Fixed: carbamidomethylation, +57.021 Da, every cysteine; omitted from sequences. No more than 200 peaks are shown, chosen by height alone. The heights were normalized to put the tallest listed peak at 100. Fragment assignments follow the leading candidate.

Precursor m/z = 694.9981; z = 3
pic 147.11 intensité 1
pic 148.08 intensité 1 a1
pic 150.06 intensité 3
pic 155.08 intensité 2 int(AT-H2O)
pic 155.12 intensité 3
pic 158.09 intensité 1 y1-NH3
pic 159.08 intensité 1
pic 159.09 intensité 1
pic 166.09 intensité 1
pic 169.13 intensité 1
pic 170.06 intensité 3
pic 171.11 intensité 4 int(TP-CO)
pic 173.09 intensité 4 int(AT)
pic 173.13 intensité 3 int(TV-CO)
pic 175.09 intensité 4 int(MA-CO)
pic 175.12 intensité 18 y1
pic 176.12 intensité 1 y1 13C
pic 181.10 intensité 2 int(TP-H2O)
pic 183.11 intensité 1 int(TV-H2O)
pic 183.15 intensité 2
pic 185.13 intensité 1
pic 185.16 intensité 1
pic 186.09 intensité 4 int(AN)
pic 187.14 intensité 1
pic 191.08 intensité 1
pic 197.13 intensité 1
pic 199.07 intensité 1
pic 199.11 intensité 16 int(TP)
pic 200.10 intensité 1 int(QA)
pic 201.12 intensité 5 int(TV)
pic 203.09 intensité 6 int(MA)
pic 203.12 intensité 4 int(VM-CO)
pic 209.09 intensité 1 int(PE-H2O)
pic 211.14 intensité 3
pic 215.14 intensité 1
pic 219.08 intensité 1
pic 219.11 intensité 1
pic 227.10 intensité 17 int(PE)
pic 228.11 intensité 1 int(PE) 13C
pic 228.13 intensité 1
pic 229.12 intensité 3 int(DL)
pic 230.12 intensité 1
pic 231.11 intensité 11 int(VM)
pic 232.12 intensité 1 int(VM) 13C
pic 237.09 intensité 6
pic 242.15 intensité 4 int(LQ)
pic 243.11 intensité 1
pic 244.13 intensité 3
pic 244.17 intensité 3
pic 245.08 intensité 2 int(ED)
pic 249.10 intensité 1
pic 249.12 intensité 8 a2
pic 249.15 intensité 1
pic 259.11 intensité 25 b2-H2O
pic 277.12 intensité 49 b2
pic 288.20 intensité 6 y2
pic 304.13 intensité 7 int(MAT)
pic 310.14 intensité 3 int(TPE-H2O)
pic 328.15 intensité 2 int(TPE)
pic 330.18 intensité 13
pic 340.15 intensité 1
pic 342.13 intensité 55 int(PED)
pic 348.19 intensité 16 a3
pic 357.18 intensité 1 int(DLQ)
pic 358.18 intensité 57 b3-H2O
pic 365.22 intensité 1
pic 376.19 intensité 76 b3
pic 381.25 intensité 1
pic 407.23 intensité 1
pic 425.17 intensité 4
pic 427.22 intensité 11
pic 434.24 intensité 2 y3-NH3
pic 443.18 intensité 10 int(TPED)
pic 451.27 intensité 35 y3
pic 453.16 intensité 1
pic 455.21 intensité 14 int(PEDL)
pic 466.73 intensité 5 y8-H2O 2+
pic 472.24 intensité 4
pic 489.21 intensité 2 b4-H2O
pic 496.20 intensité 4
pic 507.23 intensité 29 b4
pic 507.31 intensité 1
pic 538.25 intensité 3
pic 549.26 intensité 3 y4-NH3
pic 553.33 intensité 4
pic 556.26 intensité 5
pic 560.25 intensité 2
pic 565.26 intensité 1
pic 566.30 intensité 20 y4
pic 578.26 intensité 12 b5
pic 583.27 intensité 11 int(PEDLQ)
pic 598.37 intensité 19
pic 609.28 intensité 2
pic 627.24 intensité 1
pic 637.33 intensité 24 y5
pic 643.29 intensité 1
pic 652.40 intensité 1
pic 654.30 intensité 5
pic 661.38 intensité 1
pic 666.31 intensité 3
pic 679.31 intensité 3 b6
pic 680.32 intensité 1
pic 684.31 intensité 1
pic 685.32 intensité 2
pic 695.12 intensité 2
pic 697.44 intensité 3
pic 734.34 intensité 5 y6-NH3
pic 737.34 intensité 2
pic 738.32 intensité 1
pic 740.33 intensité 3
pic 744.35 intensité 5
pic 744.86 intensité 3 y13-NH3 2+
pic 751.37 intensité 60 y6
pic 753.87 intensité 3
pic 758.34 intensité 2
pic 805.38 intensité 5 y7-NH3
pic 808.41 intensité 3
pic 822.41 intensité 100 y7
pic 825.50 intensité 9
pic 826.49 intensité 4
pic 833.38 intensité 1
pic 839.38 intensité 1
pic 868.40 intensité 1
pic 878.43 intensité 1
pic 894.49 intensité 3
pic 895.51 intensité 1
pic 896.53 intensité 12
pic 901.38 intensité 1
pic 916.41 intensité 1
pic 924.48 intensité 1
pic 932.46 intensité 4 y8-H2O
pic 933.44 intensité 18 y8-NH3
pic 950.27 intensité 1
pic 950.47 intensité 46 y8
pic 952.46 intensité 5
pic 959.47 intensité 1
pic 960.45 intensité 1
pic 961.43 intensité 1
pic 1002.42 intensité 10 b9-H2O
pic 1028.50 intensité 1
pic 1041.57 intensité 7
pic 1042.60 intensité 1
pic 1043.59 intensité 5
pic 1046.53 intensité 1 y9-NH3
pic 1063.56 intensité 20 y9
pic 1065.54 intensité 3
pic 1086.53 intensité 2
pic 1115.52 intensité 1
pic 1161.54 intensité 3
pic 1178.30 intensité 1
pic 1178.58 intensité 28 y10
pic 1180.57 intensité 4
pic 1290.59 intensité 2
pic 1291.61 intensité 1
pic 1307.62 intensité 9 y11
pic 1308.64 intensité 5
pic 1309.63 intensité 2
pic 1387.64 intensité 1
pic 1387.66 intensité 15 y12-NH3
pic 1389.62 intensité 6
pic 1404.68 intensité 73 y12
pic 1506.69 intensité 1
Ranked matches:
1. (+27.99)-FTVMATPEDLQANADYIR [75%]
2. FT(+27.99)VMATPEDLQANADYIR [10%]
These differ only in where the modification sits.
From protein: Biotin carboxylase (SMACR_09567, A0A8S8ZG96)
Protein positions: 87-104
Protein's organism: Sordaria macrospora
Observed mass: 2081.972 Da

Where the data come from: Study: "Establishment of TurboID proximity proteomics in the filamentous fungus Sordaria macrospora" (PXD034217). The sample analysed here came from Sordaria macrospora. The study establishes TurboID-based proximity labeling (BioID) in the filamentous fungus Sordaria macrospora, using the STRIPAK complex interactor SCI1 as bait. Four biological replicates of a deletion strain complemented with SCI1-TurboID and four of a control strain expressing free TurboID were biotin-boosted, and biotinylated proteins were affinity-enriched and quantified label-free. The sample: material: mycelium; medium: Sordaria Westergaard's medium with 50 nM biotin and 40 mg/L arginine; time: 4 days growth; treatment: biotin boost 10 µM, 30 min; extract: biotin affinity purification (Strep-Tactin). Proteins were cut into peptides with trypsin. Instrument | Q Exactive HF. Peaks come from MaxQuant's processed lists, in which most multiply charged fragments are given as 1+.